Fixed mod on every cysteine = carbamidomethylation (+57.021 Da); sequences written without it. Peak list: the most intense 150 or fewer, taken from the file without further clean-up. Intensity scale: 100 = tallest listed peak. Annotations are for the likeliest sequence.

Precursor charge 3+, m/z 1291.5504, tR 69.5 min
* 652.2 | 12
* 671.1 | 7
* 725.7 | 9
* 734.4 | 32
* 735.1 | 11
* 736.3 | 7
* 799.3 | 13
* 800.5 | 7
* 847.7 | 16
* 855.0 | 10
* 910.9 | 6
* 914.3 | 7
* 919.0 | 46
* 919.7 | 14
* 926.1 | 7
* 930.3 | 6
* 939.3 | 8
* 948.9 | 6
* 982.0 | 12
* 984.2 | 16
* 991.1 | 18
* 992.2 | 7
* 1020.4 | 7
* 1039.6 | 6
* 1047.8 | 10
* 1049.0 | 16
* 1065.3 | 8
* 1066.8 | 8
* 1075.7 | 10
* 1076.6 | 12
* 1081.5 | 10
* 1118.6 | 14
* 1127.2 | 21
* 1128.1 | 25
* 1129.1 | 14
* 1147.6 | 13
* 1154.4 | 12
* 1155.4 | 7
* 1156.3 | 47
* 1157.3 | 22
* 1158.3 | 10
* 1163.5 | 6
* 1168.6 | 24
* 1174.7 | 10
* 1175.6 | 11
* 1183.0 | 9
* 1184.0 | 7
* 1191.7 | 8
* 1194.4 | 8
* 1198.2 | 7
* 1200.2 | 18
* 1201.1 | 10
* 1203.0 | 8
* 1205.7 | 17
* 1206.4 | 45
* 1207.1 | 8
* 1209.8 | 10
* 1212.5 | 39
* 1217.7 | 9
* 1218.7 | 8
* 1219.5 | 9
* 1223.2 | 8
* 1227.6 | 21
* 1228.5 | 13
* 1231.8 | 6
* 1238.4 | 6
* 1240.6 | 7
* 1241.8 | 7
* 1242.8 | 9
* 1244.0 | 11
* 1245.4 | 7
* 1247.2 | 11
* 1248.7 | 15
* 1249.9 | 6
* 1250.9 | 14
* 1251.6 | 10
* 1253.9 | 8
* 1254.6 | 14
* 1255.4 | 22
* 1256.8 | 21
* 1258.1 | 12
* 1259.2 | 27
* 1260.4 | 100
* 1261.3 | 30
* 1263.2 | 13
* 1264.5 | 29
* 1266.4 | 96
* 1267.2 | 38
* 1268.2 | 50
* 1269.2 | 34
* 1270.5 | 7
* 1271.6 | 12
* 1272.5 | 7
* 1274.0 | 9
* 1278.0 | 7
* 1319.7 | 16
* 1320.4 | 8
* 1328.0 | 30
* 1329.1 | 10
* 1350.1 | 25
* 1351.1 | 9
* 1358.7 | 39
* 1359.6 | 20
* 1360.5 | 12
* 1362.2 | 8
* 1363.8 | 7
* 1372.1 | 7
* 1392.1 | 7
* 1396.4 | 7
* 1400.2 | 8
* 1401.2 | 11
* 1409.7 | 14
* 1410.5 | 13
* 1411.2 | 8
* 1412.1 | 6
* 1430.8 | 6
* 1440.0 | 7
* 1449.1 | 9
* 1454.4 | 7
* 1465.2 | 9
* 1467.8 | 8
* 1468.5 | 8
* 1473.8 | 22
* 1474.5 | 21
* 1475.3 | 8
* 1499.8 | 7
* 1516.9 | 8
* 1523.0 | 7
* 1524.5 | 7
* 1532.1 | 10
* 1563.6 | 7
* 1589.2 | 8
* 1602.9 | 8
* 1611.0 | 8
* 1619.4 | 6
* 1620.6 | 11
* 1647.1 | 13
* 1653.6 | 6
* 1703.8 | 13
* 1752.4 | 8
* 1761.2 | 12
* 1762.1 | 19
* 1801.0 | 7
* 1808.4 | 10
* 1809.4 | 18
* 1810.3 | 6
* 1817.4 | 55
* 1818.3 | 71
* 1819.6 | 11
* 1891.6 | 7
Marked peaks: y10 1156.3, y11 1319.7, b6 652.2, b7 799.3, b11 1154.4, b15 1467.8, b15^2 734.4, b18^2 855.0, b19^2 919.0, b21^2 991.1, b24^2 1076.6, b25^2 1127.2, b28^2 1227.6, b30^2 1358.7, b32^2 1473.8, b38^2 1817.4, b29-H2O^2 1268.2, b7+i 800.5, b11+i 1155.4, y10+i 1157.3
Best hit: GFGSFRFPSGNQGGAGPSQGSGGGTGGSVYTEDNDDDLYG isolated at M+1
Estimated confidence: fairly high
Runners-up: GFGSFRFPSGNQGGAGPSQGSGGGTGGSVYTEDN(+0.98)DDDLYG (very low)
Molecular formula: C163H231N47O64; Observed mass: 3871.629 Da (M+1 peak); Order not fixed by the main ion series: G1-R6, P8-N11, Q12-A15, G16-S18, G20-S21, G26-S28, T31-E32, D33-L38, Y39-G40

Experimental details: Digestion enzyme: trypsin. Fragmentation used: CID. Fragment tolerance: 0.5 m/z.